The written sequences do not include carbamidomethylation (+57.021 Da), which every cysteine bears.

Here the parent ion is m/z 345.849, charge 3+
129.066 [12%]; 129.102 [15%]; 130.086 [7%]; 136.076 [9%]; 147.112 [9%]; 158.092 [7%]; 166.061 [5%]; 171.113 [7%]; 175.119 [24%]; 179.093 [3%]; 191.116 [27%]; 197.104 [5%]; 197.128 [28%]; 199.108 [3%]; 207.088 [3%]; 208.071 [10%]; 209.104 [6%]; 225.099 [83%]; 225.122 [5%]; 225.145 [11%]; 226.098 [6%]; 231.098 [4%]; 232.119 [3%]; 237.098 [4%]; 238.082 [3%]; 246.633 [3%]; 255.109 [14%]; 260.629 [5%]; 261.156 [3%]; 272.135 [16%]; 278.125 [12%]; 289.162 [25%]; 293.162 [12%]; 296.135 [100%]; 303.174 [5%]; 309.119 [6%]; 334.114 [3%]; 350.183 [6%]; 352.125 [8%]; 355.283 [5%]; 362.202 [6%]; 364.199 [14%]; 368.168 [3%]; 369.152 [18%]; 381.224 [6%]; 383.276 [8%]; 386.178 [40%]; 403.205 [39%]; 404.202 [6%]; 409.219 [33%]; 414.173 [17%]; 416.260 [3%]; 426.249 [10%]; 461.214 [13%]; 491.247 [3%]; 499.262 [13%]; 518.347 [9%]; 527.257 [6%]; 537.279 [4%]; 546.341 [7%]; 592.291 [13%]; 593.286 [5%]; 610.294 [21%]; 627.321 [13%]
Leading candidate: SHALQLN[Ammonia-loss]NR (tentative, 40%) / SHALQLNN[Ammonia-loss]R (doubtful, 35%)
Too few site-determining ions to place the modification firmly.
Observed mass: 1034.525 Da
What each peak is (first sequence):
129.066 [12%] <?>; 129.102 [15%] <?>; 130.086 [7%] <?>; 136.076 [9%] <?>; 147.112 [9%] <?>; 158.092 [7%] <y1-NH3>; 166.061 [5%] <?>; 171.113 [7%] <?>; 175.119 [24%] <y1>; 179.093 [3%] <?>; 191.116 [27%] <?>; 197.104 [5%] <a2>; 197.128 [28%] <?>; 199.108 [3%] <?>; 207.088 [3%] <b2-H2O>; 208.071 [10%] <?>; 209.104 [6%] <HA internal>; 225.099 [83%] <b2>; 225.122 [5%] <?>; 225.145 [11%] <?>; 226.098 [6%] <?>; 231.098 [4%] <?>; 232.119 [3%] <?>; 237.098 [4%] <?>; 238.082 [3%] <?>; 246.633 [3%] <?>; 255.109 [14%] <?>; 260.629 [5%] <b5-NH3++>; 261.156 [3%] <?>; 272.135 [16%] <y2-NH3>; 278.125 [12%] <b3-H2O>; 289.162 [25%] <y2>; 293.162 [12%] <?>; 296.135 [100%] <b3>; 303.174 [5%] <?>; 309.119 [6%] <?>; 334.114 [3%] <?>; 350.183 [6%] <?>; 352.125 [8%] <?>; 355.283 [5%] <?>; 362.202 [6%] <?>; 364.199 [14%] <?>; 368.168 [3%] <y3-H2O>; 369.152 [18%] <y3-NH3>; 381.224 [6%] <a4>; 383.276 [8%] <?>; 386.178 [40%] <y3>; 403.205 [39%] <?>; 404.202 [6%] <?>; 409.219 [33%] <b4>; 414.173 [17%] <?>; 416.260 [3%] <?>; 426.249 [10%] <?>; 461.214 [13%] <?>; 491.247 [3%] <?>; 499.262 [13%] <y4>; 518.347 [9%] <?>; 527.257 [6%] <?>; 537.279 [4%] <b5>; 546.341 [7%] <?>; 592.291 [13%] <?>; 593.286 [5%] <?>; 610.294 [21%] <y5-NH3>; 627.321 [13%] <y5>

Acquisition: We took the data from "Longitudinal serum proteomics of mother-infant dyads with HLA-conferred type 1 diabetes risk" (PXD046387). The sample was sourced from Homo sapiens. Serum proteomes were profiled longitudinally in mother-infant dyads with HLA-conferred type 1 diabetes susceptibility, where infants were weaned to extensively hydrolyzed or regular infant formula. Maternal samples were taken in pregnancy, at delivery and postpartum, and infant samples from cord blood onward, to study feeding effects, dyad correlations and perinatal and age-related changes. Recorded for this sample: material: serum; clinical group: HLA-conferred type 1 diabetes risk; time: time of delivery. The proteins were cleaved with trypsin. Instrument = Q Exactive HF; fragmentation = HCD.